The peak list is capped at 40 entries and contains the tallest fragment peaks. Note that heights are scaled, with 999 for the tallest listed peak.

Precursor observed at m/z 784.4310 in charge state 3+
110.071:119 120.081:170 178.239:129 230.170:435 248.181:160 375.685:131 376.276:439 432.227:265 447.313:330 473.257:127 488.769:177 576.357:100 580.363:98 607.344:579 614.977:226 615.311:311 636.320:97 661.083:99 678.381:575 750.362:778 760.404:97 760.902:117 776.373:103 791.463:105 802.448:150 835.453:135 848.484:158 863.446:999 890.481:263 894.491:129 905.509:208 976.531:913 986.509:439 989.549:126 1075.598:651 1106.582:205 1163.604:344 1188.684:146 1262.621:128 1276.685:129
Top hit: (tmt)-QDYNLLVIGGGSGGLAC(cam)AK(tmt) (confident)
Molecular formula: C97[13C]8H173N25[15N]2O31S
Precursor error: -0.4 ppm
Matched intensity: 68%
Cleavages seen: 15 of 18
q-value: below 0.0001
Observed mass: 2350.271 Da
Matched peaks: 230.170 -> whole tag, 376.276 -> y1, 447.313 -> y2, 473.257 -> b2, 607.344 -> y3, 636.320 -> b3, 678.381 -> y4, 750.362 -> b4, 791.463 -> y5, 835.453 -> a5, 848.484 -> y6, 863.446 -> b5, 905.509 -> y7, 976.531 -> b6, 1075.598 -> b7, 1106.582 -> y10, 1163.604 -> y11, 1188.684 -> b8, 1276.685 -> y12

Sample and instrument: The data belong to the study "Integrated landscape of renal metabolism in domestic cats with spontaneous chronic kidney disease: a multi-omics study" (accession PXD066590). Derived from Felis catus. The sample was digested using trypsin. Recorded on Orbitrap Fusion Lumos.